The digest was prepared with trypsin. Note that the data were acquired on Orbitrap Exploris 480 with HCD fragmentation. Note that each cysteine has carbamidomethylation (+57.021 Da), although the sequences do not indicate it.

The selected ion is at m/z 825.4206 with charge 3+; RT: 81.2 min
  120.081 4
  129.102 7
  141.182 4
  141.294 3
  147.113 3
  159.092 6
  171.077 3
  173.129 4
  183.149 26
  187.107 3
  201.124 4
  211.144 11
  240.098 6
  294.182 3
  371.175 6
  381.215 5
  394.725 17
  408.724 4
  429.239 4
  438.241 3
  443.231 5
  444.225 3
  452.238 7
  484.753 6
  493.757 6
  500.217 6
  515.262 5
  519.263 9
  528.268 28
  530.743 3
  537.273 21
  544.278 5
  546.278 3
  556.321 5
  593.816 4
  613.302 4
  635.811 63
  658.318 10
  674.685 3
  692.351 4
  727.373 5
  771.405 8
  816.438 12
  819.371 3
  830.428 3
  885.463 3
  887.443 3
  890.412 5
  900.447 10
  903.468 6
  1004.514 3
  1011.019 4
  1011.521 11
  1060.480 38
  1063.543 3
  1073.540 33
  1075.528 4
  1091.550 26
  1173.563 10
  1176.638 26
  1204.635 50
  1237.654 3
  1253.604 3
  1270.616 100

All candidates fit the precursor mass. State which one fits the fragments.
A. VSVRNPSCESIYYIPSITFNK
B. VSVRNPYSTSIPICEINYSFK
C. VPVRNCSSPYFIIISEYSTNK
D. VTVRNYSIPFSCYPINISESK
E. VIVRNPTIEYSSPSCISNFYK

Option B.

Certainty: 0.99
Peaks accounted for:
1270.616 → y10
635.811 → y10^2
1204.635 → b11
1060.480 → y8
1073.540 → b10-H2O
183.149 → internal-IP-CO
1176.638 → a11
1091.550 → b10
537.273 → b10-H2O^2
816.438 → b7
211.144 → internal-IP
1173.563 → y9
658.318 → y5
900.447 → y7
771.405 → y6
452.238 → b8^2
129.102 → y1-H2O
371.175 → internal-PIC
500.217 → internal-PICE
903.468 → b8
493.757 → b9-H2O^2
443.231 → b8-H2O^2
556.321 → b5
544.278 → y4
381.215 → y3
201.124 → internal-SI
613.302 → internal-PICEI
173.129 → internal-SI-CO
120.081 → imm(F)
593.816 → b11-H2O^2
408.724 → b7^2
692.351 → y11^2
147.113 → y1
530.743 → y8^2
1004.514 → b9
294.182 → y2
546.278 → b10^2
187.107 → b2
885.463 → b8-H2O